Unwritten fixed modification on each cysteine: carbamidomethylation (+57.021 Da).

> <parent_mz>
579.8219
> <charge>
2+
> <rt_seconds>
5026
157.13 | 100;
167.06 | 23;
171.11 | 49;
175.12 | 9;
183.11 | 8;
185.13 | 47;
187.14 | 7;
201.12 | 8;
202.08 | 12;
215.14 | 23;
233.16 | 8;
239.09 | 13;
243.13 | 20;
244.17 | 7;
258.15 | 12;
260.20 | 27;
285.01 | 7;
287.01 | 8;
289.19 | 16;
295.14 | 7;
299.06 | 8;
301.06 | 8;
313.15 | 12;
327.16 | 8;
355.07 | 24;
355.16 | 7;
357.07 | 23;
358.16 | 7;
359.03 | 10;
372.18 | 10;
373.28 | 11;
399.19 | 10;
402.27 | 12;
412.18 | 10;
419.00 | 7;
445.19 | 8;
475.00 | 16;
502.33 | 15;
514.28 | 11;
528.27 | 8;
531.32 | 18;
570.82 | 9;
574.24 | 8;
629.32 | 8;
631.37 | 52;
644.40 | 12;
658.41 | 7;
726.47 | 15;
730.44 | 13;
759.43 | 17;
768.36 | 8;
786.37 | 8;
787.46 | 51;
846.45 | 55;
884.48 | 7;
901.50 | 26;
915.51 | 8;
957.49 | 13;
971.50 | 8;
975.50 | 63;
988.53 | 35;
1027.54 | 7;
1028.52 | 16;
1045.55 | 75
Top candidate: LGSNGVEEIIK
Probability: 99%
PTMs: none
Chemical formula: C50H87N13O18
Calculated monoisotopic mass: 1157.6292 Da
Mass error: +0.0 ppm
Share of listed intensity explained: 40%
Bond coverage: 9 of 10
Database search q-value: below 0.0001
Source protein: Malate dehydrogenase 1 (mdh1, O67655)
Protein positions: 289-299
Taxon: Aquifex aeolicus
Neutral mass: 1157.629 Da
Residues whose order the peaks leave open: I10-K11
Marked peaks: 260.20 is y2; 373.28 is y3; 502.33 is y4; 631.37 is y5; 730.44 is y6; 787.46 is y7; 901.50 is y8; 988.53 is y9; 1045.55 is y10; 171.11 is b2; 258.15 is b3; 786.37 is b8; 884.48 is y8-NH3; 971.50 is y9-NH3; 1027.54 is y10-H2O; 1028.52 is y10-NH3; 514.28 is y10-H2O++; 355.16 is b4-NH3; 412.18 is b5-NH3; 768.36 is b8-H2O; 570.82 is precursor-H2O++; 358.16 is int VEE; 372.18 is int EEI
Probable co-eluting peptide: ALESDIEIAAK/2 at m/z 580.31, with 185.13 is b2; 289.19 is y3; 402.27 is y4; 629.32 is b6; 644.40 is y6; 759.43 is y7; 846.45 is y8; 975.50 is y9

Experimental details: The specimen is from Aquifex aeolicus. Protease: trypsin. These are HCD spectra acquired on Q Exactive.